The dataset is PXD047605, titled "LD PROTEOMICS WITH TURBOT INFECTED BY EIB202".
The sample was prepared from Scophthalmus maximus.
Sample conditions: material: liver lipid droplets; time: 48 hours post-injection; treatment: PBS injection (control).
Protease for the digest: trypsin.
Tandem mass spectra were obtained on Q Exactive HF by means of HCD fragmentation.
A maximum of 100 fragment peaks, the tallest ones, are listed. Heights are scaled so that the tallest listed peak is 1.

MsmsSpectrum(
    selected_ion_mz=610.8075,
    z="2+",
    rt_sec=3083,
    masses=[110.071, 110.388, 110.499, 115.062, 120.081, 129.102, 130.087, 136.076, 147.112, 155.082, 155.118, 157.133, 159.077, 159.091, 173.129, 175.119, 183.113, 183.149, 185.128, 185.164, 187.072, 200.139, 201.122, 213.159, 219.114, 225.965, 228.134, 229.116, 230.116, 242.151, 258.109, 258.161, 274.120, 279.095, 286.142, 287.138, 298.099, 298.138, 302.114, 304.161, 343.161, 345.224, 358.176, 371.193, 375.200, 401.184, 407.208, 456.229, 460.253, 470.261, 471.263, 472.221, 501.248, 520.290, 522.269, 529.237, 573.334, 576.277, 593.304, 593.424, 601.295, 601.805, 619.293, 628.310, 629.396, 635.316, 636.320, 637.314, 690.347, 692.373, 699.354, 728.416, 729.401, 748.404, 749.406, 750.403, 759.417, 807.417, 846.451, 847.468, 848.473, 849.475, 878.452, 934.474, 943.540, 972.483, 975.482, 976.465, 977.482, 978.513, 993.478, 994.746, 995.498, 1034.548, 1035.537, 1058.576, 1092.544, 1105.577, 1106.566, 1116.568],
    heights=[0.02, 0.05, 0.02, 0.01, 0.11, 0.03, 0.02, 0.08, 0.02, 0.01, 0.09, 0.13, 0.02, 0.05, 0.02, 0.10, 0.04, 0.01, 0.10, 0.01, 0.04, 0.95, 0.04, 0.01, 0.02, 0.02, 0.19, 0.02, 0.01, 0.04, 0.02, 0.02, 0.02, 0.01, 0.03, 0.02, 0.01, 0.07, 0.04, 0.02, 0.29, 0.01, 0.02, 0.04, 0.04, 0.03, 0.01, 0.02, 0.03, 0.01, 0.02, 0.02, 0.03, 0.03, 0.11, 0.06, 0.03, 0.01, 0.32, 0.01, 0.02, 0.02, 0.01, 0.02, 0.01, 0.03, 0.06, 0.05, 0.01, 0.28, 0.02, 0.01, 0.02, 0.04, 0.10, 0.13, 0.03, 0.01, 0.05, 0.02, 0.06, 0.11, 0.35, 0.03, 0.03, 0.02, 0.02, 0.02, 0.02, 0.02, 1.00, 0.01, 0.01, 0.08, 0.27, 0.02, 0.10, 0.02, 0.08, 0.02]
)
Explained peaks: 175.12 [y1+ +R], 304.16 [y2+ +E], 375.20 [y3+ +A], 522.27 [y4+ +F], 593.30 [y5+ +A], 692.37 [y6+ +V], 878.45 [y7+ +W], 993.48 [y8+ +D], 1092.54 [y9+ +V], 228.13 [b2+ +(cam)-AV], 343.16 [b3+ +D], 529.24 [b4+ +W], 628.31 [b5+ +V], 287.14 [y2-NH3+], 358.18 [y3-NH3+], 576.28 [y5-NH3+], 200.14 [a2+], 501.25 [a4+], 601.81 [precursor-H2O++], 219.11 [internal-AF], 274.12 [internal-DW-CO], 302.11 [internal-DW], 401.18 [internal-VDW], 472.22 [internal-DWVA], 120.08 [imm F], 159.09 [imm W]
Putative peptide: (cam)-AVDWVAFAER (0.85)
Mods: carbamidomethylation on the N-terminus | Molecular formula: C56H81N15O16 | Monoisotopic mass: 1219.5986 Da | Matched intensity: 61% | Bonds covered: 9 of 9 | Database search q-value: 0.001 | Observed mass: 1219.600 Da | Residues the ladder does not order: none